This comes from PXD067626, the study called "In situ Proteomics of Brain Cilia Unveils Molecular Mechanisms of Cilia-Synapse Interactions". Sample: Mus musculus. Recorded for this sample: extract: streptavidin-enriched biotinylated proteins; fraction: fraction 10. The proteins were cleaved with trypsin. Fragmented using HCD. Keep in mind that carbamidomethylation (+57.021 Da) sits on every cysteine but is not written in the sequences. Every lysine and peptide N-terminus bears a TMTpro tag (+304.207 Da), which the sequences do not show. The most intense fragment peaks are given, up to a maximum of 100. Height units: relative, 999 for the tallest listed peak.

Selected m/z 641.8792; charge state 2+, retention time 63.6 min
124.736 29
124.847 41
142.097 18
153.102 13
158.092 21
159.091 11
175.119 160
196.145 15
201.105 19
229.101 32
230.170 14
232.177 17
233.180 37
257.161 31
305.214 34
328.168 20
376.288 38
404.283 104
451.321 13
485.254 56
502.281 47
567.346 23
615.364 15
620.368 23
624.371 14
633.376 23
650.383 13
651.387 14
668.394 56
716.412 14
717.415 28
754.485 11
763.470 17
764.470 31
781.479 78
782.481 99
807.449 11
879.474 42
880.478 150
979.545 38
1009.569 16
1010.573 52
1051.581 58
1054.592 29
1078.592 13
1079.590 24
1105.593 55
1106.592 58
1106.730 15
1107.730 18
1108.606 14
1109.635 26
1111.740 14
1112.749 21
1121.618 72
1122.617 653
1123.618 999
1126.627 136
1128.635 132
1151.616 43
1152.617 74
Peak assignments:
- y(1), 175.12
- y(4), 502.28
- y(5), 615.36
- y(6), 716.41
- y(7), 879.47
- b(1), 404.28
- b(2), 567.35
- b(3), 668.39
- b(4), 781.48
- b(6), 1009.57
- y(1)-17, 158.09
- y(2)-17, 257.16
- y(4)-17, 485.25
- b(3)-18, 650.38
- b(4)-18, 763.47
- a(1), 376.29
- tag ion, 305.21
Putative peptide: VYTLPMVR, 0.99
PTMs: only the fixed ones
Error: -0.1 ppm
Bond coverage: 6 of 7
Observed mass: 1281.744 Da
Order taken from the database: P5-M6